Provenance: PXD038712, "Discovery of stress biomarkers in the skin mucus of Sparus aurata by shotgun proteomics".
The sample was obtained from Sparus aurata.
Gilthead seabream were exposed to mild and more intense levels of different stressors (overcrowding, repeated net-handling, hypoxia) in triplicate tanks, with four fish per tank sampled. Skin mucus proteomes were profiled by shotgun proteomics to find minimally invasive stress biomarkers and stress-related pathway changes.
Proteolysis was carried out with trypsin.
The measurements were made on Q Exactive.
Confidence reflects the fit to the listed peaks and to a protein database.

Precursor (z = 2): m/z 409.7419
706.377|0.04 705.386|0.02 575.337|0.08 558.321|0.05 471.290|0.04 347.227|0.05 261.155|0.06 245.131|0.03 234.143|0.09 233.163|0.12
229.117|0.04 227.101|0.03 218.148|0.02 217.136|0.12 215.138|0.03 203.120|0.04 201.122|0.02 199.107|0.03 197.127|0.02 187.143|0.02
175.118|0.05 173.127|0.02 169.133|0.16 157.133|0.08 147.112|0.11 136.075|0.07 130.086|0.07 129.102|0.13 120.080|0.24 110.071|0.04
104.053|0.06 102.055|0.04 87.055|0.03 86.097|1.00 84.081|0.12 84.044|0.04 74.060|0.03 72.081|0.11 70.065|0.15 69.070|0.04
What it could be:
1) IFSPLNK	75%
2) LFSPNIK	25%
More than one peptide fits the precursor and some of the fragments.
Precursor neutral mass: 817.469 Da
Fragment ions for the first candidate:
706.377|0.04(?) 705.386|0.02(y6+) 575.337|0.08(?) 558.321|0.05(b5+) 471.290|0.04(y4+) 347.227|0.05(?) 261.155|0.06(b2+) 245.131|0.03(?) 234.143|0.09(?) 233.163|0.12(a2+)
229.117|0.04(?) 227.101|0.03(?) 218.148|0.02(?) 217.136|0.12(?) 215.138|0.03(?) 203.120|0.04(?) 201.122|0.02(?) 199.107|0.03(?) 197.127|0.02(?) 187.143|0.02(?)
175.118|0.05(?) 173.127|0.02(?) 169.133|0.16(?) 157.133|0.08(?) 147.112|0.11(y1+) 136.075|0.07(?) 130.086|0.07(y1-NH3+) 129.102|0.13(y1-H2O+) 120.080|0.24(Imm-F) 110.071|0.04(?)
104.053|0.06(?) 102.055|0.04(?) 87.055|0.03(Imm-N) 86.097|1.00(Imm-L/I) 84.081|0.12(Imm-K-NH3) 84.044|0.04(?) 74.060|0.03(?) 72.081|0.11(?) 70.065|0.15(Imm-P) 69.070|0.04(?)